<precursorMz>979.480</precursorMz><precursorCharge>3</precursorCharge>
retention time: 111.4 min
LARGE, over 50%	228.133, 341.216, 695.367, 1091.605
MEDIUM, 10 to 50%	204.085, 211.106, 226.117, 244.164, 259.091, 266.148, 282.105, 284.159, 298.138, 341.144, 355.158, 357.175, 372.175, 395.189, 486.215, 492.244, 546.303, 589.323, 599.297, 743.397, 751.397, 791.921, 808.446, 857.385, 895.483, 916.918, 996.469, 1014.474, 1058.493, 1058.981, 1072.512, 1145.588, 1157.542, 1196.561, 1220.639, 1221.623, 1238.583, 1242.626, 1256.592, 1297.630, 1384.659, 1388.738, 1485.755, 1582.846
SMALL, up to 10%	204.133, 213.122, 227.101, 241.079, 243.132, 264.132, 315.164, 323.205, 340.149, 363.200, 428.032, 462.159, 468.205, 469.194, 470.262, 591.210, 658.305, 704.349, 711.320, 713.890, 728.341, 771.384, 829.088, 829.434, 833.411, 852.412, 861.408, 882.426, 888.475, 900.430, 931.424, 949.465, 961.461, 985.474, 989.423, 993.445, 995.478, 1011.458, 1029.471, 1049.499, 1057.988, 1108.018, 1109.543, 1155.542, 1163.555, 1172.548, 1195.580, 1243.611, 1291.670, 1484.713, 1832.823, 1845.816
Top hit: NLEELEEKSTT[Phospho]PPPAEPVSLPQEPPK
Conf.: tentative, 55%
Also possible: NLEELEEKS[Phospho]TTPPPAEPVSLPQEPPK [speculative, 25%]; NLEELEEKST[Phospho]TPPPAEPVSLPQEPPK [speculative, 15%]
These differ only in where the modification sits.
Protein match: Ras GTPase-activating protein-binding protein 2 (G3BP2, G7MT20) | Species: Macaca mulatta
Assigned peaks for the first candidate:
mz,ion
211.106,b2-NH3
226.117,internal-PQ
227.101,internal-EP
228.133,b2
241.079,internal-EE-H2O
243.132,internal-LE
244.164,y2
259.091,internal-EE
266.148,internal-PPA
284.159,internal-PVS
298.138,internal-PAE
323.205,y3-H2O
340.149,b3-NH3
341.216,y3
355.158,internal-PQE
357.175,b3
363.200,internal-PPPA
372.175,internal-LEE
395.189,internal-PPAE
468.205,b4-H2O
469.194,b4-NH3
470.262,y4
486.215,b4
492.244,internal-PPPAE
546.303,y10^2
599.297,b5
695.367,y6
711.320,b6-NH3
728.341,b6
743.397,y14^2
791.921,y15^2
808.446,y7
857.385,b7
882.426,y16^2
895.483,y8
985.474,b8
1072.512,b9
1091.605,y10
1155.542,b10-H2O
1220.639,y11
1256.592,b11-H3PO4
1291.670,y12
1388.738,y13
1582.846,y15
1845.816,b16

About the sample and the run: Organisms in this study: Macaca mulatta and Rattus norvegicus. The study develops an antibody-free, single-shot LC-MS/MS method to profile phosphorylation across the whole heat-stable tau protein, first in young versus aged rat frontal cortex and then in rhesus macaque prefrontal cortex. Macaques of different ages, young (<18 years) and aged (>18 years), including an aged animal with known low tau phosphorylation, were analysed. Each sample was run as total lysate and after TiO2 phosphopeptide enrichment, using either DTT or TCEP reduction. Heat-stable (boiled, high salt, beta-mercaptoethanol) brain lysate; DTT or TCEP reduction, iodoacetamide alkylation, trypsin digestion, C18 desalting; total or TiO2-enriched phosphopeptides; nanoAcquity C18 140 min gradient, Q Exactive Plus, top-20 DDA HCD. Recorded for this sample: material: dorsolateral prefrontal cortex; time: 15.5 years of age; age group: young; extract: heat-stable fraction, TiO2 phosphopeptide enrichment. Protein digestion was performed with trypsin.